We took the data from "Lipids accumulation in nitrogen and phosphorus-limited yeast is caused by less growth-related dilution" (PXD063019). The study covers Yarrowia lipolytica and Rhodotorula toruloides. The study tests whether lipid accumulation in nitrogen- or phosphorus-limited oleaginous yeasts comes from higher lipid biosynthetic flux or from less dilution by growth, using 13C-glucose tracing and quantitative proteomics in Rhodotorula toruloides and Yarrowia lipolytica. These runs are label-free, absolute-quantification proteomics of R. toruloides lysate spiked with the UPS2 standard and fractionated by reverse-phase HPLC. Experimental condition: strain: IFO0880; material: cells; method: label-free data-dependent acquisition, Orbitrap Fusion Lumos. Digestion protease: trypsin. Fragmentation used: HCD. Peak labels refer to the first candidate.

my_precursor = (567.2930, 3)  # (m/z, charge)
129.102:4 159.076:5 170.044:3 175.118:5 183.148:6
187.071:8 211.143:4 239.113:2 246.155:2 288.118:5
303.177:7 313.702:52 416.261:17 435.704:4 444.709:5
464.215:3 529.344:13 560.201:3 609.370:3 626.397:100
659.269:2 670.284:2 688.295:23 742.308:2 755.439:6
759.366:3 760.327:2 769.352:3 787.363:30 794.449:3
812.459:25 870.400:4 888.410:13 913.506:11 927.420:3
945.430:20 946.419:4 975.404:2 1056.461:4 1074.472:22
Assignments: y1 +R at 175.118 | y2 +Q at 303.177 | y3 +I at 416.261 | y4 +L at 529.344 | y5 +P at 626.397 | y5^2+ at 313.702 | y6 +E at 755.439 | y7 +G at 812.459 | y8 +T at 913.506 | b6 at 688.295 | b7 +V at 787.363 | b8 +T at 888.410 | b8^2+ at 444.709 | b9 +G at 945.430 | b10 +E at 1074.472 | y5-NH3 at 609.370 | y7-H2O at 794.449 | b6-H2O at 670.284 | b7-H2O at 769.352 | b8-H2O at 870.400 | b8-H2O^2+ at 435.704 | b9-H2O at 927.420 | b9-H2O^2+ at 464.215 | b10-H2O at 1056.461 | a7 at 759.366 | int. TG at 159.076 | int. PL-CO at 183.148 | int. GE at 187.071 | int. PL at 211.143 | int. TGE at 288.118 | int. PMTDD at 560.201 | int. PMTDDV at 659.269
What it could be:
1. KPMTDDVTGEPLIQR (near certain, 99%)
PTMs: none; Formula: C72H122N20O25S; Monoisotopic mass: 1698.8611 Da; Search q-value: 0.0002; Stretches of unproven order: K1-D6